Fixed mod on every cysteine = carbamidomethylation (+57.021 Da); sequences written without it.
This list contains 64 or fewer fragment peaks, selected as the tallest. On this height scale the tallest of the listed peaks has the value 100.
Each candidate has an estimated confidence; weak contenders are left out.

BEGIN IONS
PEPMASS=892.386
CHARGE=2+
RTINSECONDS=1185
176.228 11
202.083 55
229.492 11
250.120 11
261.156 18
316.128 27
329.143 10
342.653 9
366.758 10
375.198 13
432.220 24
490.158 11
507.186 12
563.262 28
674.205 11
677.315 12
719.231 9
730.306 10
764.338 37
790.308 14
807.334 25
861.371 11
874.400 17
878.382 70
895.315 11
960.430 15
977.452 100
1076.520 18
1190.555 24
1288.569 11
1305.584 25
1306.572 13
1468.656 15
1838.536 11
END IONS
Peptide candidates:
1. SNNYDNVVNSNMGNNK | confident, 99%
Mods: none
Theoretical neutral mass: 1782.7591 Da
Backbone bonds with an ion: 13 of 15
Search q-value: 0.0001
Peaks accounted for: y2 (261.156); y3 (375.198); y4 (432.220); y5 (563.262); y6 (677.315); y7 (764.338); y8 (878.382); y9 (977.452); y10 (1076.520); y11 (1190.555); y12 (1305.584); y13 (1468.656); b2 (202.083); b3 (316.128); b7 (807.334); y9-NH3 (960.430); y12-NH3 (1288.569); b7-NH3 (790.308); int. NNYD (507.186)

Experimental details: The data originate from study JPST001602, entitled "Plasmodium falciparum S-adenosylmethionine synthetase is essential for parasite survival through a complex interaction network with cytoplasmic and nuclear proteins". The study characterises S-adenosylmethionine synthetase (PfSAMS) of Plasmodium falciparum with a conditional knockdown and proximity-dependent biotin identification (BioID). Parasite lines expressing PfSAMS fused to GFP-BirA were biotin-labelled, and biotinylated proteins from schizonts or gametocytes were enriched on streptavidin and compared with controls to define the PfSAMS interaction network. Biotin labelling (50 µM); streptavidin bead enrichment; SP3 tryptic digestion; nanoLC on HSS-T3 C18 with a 40-min gradient; Orbitrap Exploris 480 positive-mode DDA Top10; label-free quantification in MaxQuant; three technical replicates. Conditions of this sample: organism: Plasmodium falciparum; strain: NF54; extract: streptavidin pull-down of biotinylated proteins; method: nanoLC-MS/MS Orbitrap Exploris 480 DDA positive mode. Cleaved with trypsin. Fragmentation by HCD.